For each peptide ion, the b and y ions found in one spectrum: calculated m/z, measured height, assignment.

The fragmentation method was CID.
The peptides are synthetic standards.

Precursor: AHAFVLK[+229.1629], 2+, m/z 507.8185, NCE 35
209.103 → 31 = b2+ | 263.642 → 1 = b5++ | 280.140 → 26 = b3+ | 368.252 → 2 = y4++ | 376.276 → 48 = y1+ | 403.771 → 1 = y5++ |
427.209 → 19 = b4+ | 472.300 → 12 = y6++ | 489.360 → 100 = y2+ | 526.277 → 36 = b5+ | 588.428 → 35 = y3+ | 639.361 → 31 = b6+ |
735.497 → 42 = y4+ | 806.534 → 58 = y5+

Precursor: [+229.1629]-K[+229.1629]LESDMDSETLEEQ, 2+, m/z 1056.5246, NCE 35
518.246 → 1 = y4+ | 587.428 → 4 = b1+ | 619.293 → 1 = y5+ | 639.344 → 28 = b7++ | 682.860 → 4 = b8++ | 700.512 → 2 = b2+ |
747.382 → 16 = b9++ | 748.336 → 2 = y6+ | 797.905 → 30 = b10++ | 829.555 → 7 = b3+ | 835.368 → 2 = y7+ | 854.447 → 23 = b11++ |
916.587 → 2 = b4+ | 918.969 → 83 = b12++ | 983.490 → 100 = b13++ | 1031.614 → 17 = b5+ | 1162.654 → 3 = b6+ | 1277.681 → 21 = b7+ |
1364.713 → 2 = b8+ | 1493.756 → 8 = b9+ | 1594.803 → 4 = b10+ | 1707.888 → 3 = b11+ | 1836.930 → 4 = b12+

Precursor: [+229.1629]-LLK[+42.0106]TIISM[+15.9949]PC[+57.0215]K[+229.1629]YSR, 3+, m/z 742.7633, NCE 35
262.151 → 2 = y2+ | 313.726 → 3 = b3++ | 343.254 → 62 = b1+ | 364.249 → 20 = b4++ | 420.791 → 24 = b5++ | 425.214 → 9 = y3+ |
456.338 → 52 = b2+ | 471.755 → 4 = y5++ | 477.333 → 19 = b6++ | 520.849 → 77 = b7++ | 594.367 → 17 = b8++ | 626.444 → 64 = b3+ |
637.315 → 31 = y8++ | 642.894 → 17 = b9++ | 693.857 → 61 = y9++ | 727.492 → 94 = b4+ | 750.399 → 3 = y10++ | 782.472 → 5 = y4+ |
800.923 → 43 = y11++ | 840.576 → 90 = b5+ | 885.976 → 41 = y12++ | 901.538 → 5 = b11++ | 942.503 → 89 = y5+ | 953.660 → 47 = b6+ |
983.070 → 11 = b12++ | 1026.586 → 68 = b13++ | 1039.556 → 100 = y6+ | 1040.692 → 71 = b7+ | 1186.591 → 7 = y7+ | 1187.727 → 2 = b8+ |
1273.623 → 12 = y8+ | 1386.707 → 7 = y9+

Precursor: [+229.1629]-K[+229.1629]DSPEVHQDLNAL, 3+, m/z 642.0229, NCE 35
351.731 → 100 = b2++ | 395.247 → 17 = b3++ | 508.295 → 75 = b5++ | 557.829 → 58 = b6++ | 611.807 → 8 = y11++ | 626.359 → 50 = b7++ |
690.388 → 50 = b8++ | 747.901 → 67 = b9++ | 804.443 → 58 = b10++ | 861.465 → 17 = b11++ | 896.983 → 17 = b12++

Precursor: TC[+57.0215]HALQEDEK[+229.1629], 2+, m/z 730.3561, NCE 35
262.086 → 3 = b2+ | 356.166 → 1 = b6++ | 376.276 → 13 = y1+ | 399.145 → 8 = b3+ | 420.687 → 1 = b7++ | 470.182 → 17 = b4+ |
505.318 → 17 = y2+ | 542.722 → 4 = b9++ | 583.266 → 20 = b5+ | 599.817 → 100 = y8++ | 620.345 → 17 = y3+ | 679.832 → 5 = y9++ |
711.324 → 30 = b6+ | 749.388 → 39 = y4+ | 840.367 → 12 = b7+ | 877.446 → 32 = y5+ | 955.394 → 10 = b8+ | 990.531 → 45 = y6+ |
1061.568 → 24 = y7+ | 1084.436 → 6 = b9+ | 1198.627 → 5 = y8+